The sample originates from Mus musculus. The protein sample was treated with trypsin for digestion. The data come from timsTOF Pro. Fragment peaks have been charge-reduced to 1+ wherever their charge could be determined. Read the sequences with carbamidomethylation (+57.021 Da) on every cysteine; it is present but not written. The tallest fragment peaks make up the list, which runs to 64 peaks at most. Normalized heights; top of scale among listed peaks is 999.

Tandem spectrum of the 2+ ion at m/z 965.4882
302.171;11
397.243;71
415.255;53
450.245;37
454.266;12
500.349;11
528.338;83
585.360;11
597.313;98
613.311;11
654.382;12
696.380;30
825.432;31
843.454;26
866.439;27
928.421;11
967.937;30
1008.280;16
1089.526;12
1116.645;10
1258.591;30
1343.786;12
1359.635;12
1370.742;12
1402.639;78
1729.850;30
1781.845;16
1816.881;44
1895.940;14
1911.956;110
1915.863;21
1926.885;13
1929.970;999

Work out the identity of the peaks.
{"parent": 1929.970, "y4": 597.313, "b4": 528.338, "y12": 1402.639, "b3-H2O": 397.243, "b3": 415.255, "y15": 1816.881, "y3": 450.245, "y10": 1258.591, "y5": 696.380, "y14": 1729.850, "b8": 843.454, "b6-H2O": 654.382, "b5": 585.360}

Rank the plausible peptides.
ISK[hydroxyisobutyryl]LGSGNDFEVFFQR
Certainty: 90%

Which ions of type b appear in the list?
b3, b4, b5 and b8.

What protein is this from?
Glutamate carboxypeptidase 2 (Folh1, O35409), residues 514 to 529.

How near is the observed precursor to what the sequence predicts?
Theoretical m/z 965.4889; mass error -0.7 ppm.

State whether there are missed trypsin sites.
Missed sites: 0.